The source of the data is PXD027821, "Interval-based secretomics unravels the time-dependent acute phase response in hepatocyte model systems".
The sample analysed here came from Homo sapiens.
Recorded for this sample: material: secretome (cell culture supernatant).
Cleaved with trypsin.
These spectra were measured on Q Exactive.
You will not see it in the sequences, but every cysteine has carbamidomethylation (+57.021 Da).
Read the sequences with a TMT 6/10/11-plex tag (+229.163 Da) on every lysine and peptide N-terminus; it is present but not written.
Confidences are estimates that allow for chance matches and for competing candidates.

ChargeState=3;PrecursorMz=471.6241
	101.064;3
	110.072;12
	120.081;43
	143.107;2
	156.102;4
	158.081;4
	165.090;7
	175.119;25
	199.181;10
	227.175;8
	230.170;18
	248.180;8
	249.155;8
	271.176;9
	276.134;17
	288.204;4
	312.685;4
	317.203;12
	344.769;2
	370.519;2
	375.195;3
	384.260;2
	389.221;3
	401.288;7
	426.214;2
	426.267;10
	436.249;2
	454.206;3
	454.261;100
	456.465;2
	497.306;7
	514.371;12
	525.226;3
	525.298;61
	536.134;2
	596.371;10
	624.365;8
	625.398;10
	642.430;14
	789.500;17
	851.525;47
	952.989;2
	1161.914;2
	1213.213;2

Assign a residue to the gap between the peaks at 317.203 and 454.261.
Gap 137.058: histidine (H), residue mass 137.059.

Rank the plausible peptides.
SHAVFQIILR (0.99)

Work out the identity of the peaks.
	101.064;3 unassigned
	110.072;12 imm. H
	120.081;43 imm. F
	143.107;2 unassigned
	156.102;4 unassigned
	158.081;4 unassigned
	165.090;7 unassigned
	175.119;25 y1
	199.181;10 int. II-CO
	227.175;8 int. II
	230.170;18 whole tag
	248.180;8 unassigned
	249.155;8 unassigned
	271.176;9 y2-NH3
	276.134;17 int. FQ
	288.204;4 y2
	312.685;4 b4²⁺
	317.203;12 b1
	344.769;2 unassigned
	370.519;2 unassigned
	375.195;3 unassigned
	384.260;2 y3-NH3
	389.221;3 int. FQI
	401.288;7 y3
	426.214;2 unassigned
	426.267;10 a2
	436.249;2 b2-H2O
	454.206;3 unassigned
	454.261;100 b2
	456.465;2 unassigned
	497.306;7 a3
	514.371;12 y4
	525.226;3 unassigned
	525.298;61 b3
	536.134;2 unassigned
	596.371;10 a4
	624.365;8 b4
	625.398;10 y5-NH3
	642.430;14 y5
	789.500;17 y6
	851.525;47 unassigned
	952.989;2 unassigned
	1161.914;2 unassigned
	1213.213;2 unassigned

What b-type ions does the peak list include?
b1, b2, b3 and b4.